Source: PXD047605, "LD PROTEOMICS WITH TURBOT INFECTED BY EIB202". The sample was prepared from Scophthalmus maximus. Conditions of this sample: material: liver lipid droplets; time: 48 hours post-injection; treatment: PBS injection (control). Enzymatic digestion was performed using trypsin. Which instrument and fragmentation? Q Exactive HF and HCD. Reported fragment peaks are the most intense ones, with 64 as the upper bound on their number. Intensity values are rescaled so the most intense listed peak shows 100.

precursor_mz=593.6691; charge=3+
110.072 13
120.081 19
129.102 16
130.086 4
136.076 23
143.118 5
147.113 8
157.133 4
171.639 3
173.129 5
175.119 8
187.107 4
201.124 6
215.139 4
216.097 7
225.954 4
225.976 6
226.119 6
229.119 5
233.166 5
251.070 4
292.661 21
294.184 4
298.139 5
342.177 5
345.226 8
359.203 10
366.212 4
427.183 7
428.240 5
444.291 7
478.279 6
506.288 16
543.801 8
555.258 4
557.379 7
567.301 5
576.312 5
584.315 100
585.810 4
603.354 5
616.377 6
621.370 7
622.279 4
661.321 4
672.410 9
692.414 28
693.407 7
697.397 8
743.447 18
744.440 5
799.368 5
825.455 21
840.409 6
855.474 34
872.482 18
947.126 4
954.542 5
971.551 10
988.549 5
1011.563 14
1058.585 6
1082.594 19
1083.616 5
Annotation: 175.119 (y1 +R), 359.203 (y3 +PS), 584.315 (y5 +PQ), 292.661 (y5(2+)), 697.397 (y6 +L), 825.455 (y8 +GA), 621.370 (b5), 692.414 (b6 +A), 855.474 (b7 +Y), 428.240 (b7(2+)), 954.542 (b8 +V), 1011.563 (b9 +G), 506.288 (b9(2+)), 1082.594 (b10 +A), 342.177 (y3-NH3), 173.129 (internal TV-CO), 201.124 (internal TV), 226.119 (internal PQ), 110.072 (imm. H), 136.076 (imm. Y)
Match: ILH[+57.0215]TVAYVGALPQPSR
Match probability: 45%
Other candidates: [+57.0215]-ILHTVAYVGALPQPSR (15%)
Positional isomers that this scan does not fully resolve.